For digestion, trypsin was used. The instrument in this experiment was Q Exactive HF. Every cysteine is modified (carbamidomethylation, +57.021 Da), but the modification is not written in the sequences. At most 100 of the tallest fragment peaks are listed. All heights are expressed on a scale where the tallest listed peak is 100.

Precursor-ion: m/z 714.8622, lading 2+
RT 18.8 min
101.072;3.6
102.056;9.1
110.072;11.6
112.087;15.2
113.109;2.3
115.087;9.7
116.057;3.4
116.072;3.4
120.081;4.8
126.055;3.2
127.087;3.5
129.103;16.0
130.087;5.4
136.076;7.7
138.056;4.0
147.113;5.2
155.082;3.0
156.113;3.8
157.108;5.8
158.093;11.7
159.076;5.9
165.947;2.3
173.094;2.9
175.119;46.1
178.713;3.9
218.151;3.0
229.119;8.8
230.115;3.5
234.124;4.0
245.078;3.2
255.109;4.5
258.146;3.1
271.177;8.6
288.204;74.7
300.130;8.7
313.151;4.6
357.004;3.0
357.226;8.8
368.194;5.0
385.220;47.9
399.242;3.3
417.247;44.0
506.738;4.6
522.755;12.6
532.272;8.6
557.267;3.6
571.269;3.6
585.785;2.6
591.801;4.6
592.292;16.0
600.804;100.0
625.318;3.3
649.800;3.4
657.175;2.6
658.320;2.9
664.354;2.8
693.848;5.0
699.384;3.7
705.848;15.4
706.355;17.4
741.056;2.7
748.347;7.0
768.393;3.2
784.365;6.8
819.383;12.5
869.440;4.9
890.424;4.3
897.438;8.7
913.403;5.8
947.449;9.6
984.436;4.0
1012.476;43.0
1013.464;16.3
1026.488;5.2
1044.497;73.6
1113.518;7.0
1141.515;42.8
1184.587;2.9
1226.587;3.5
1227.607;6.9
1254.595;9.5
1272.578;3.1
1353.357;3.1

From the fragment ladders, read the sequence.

Charge 2+ and m/z 714.8622 put the neutral mass of the precursor at 1427.710 Da.

The y series goes from the C-terminus, and its starting value is water plus a proton (19.018):
y1 175.119: +156.101 = R
y2 288.204: +113.085 = L/I
y3 417.247: +129.043 = E
y4 532.272: +115.025 = D
y6 748.347: +216.075 = tentatively D + T, or E + S, order unknown
y7 819.383: +71.036 = A
y8 890.424: +71.041 = A
y9 947.449: +57.025 = G
y10 1044.497: +97.048 = P
From: last y ion; to: whole peptide (MH+); difference: 384.22 = residues left unassigned

The b-ion series, read from the N-terminus, with a start of 1.007 (one proton):
b2 229.119: +228.112 = tentatively D + L/I, or E + V, or M + P, order unknown
b3 385.220: +156.101 = R
b? 768.393: +383.173 = residues left unassigned
b? 897.438: +129.045 = E
b? 1012.476: +115.038 = D
b? 1141.515: +129.039 = E
b? 1254.595: +113.080 = L/I
Beyond the last b ion, up to the whole peptide (MH+, less water): 156.11 = R

Between the cleavages of b 768.393 and y 748.347, by the precursor mass: 87.02 = S

These steps get as far as {228.112}RPGAASEDELR, leaving the gaps open. Read L as L or I.

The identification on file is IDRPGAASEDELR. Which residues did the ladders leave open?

ID accounts for the 228.112 gap (calc. 228.111).
Whole peptide: calculated 1427.700 Da, measured 1427.710.

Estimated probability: 99%
Fragment annotation: y11^2 600.804, y2 288.204, y10 1044.497, b3 385.220, y1 175.119, y3 417.247, b10 1012.476, b11 1141.515, parent-NH3^2 706.355, y11-NH3^2 592.292, parent-H2O^2 705.848, imm. R-NH3 112.087, y10^2 522.755, y7 819.383, y1-NH3 158.093, y9 947.449, b12 1254.595, imm. E 102.056, a3 357.226, b2 229.119, b9 897.438, y2-NH3 271.177, y4 532.272, y6 748.347, a11 1113.518, int. AS 159.076, y1-H2O 157.108, y10-H2O 1026.488, b3-NH3 368.194, b10^2 506.738, y11-H2O^2 591.801, y8 890.424, b11^2 571.269, int. AAS 230.115, int. PG-CO 127.087, y12-NH3^2 649.800, y3-H2O 399.242, int. ED 245.078, b8 768.393, int. PG 155.082, y12^2 658.320, b7-NH3 664.354